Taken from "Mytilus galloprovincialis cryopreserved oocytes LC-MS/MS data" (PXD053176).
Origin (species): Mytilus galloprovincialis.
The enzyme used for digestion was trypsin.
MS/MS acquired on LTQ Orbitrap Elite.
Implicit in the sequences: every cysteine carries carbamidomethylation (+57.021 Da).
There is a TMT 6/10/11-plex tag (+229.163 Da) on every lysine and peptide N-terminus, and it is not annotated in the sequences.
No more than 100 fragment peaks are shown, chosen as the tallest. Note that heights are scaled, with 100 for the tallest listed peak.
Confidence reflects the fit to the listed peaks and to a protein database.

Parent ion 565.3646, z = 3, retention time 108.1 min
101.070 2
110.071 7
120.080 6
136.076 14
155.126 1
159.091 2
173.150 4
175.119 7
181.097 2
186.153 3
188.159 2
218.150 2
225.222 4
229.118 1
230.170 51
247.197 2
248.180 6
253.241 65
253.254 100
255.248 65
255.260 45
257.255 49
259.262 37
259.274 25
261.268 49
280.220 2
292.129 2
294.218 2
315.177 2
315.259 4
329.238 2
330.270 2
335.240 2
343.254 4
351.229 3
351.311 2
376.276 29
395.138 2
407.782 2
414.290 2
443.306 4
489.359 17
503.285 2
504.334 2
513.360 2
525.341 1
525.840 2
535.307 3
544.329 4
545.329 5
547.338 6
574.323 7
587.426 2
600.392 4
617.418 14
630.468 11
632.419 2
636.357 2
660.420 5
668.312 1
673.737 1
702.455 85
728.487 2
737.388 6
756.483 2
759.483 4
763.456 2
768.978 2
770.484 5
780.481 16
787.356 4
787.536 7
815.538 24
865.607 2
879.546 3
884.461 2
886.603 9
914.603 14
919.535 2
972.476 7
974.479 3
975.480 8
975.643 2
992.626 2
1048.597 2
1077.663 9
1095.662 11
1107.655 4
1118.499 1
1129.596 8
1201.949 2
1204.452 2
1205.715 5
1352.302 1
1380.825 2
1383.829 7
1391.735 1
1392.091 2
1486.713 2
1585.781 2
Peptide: KDIVYQLK - 99%
PTMs: only the fixed ones
Calculated mass: 1693.0747 Da
Precursor mass error: -1.6 ppm
Share of listed intensity explained: 32%
Cleavages seen: 7 of 7
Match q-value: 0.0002
From protein: Peptidase M24 domain-containing protein (MGAL_10B088931, A0A8B6DFV3)
Precursor neutral mass: 1693.072 Da
Order taken from the database: none
Fragment matches: 101.07 -> imm(Q); 136.08 -> imm(Y); 230.17 -> tag ion; 294.22 -> b1++; 376.28 -> y1+; 489.36 -> y2+; 545.33 -> y7-H2O++; 587.43 -> b1+; 600.39 -> y3-NH3+; 617.42 -> y3+; 702.46 -> b2+; 763.46 -> y4-NH3+; 780.48 -> y4+; 787.54 -> a3+; 815.54 -> b3+; 879.55 -> y5+; 914.60 -> b4+; 992.63 -> y6+; 1077.66 -> b5+; 1107.66 -> y7+; 1205.72 -> b6+